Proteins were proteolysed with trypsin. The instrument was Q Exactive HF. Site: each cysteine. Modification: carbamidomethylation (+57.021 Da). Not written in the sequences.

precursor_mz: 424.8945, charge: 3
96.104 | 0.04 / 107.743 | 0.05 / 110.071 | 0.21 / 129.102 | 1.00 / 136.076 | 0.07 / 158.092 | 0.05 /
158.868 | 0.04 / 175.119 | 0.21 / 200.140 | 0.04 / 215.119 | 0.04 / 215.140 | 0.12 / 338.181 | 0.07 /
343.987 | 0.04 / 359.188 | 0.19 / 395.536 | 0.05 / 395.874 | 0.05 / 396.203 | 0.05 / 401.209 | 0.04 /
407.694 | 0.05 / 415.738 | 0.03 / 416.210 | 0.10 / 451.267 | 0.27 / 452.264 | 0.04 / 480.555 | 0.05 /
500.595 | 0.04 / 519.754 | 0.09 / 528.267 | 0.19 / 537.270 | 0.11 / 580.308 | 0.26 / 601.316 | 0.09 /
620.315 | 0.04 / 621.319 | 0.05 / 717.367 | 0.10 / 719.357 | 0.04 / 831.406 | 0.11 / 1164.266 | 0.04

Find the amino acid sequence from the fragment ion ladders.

At charge 3+, a precursor m/z of 424.8945 gives a neutral mass of 1271.662 Da.

y-ion ladder, read starting at the C-terminus, from H2O plus a proton (19.018):
y1 175.119: +156.101 = R
y2 338.181: +163.062 = Y
y3 451.267: +113.086 = L/I
y4 580.308: +129.041 = E
y5 717.367: +137.059 = H
y6 831.406: +114.039 = N
Step from the last y ion to MH+: 441.26 = an unassigned stretch

Sequence with mass gaps: [gap 441.26]NHELYR. Each L may be isoleucine.

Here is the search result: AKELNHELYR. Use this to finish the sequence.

441.26 = AKEL (calculated 441.259)
The whole peptide comes to 1271.662 Da, against 1271.662 measured.

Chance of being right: 99%
Fragment ions:
- y1+, 175.119
- y2+, 338.181
- y3+, 451.267
- y4+, 580.308
- y5+, 717.367
- y5++, 359.188
- y6+, 831.406
- y6++, 416.210
- y8++, 537.270
- y9++, 601.316
- b2+, 200.140
- y1-NH3+, 158.092
- y6-NH3++, 407.694
- y8-H2O++, 528.267
- Imm-H, 110.071
- Imm-Y, 136.076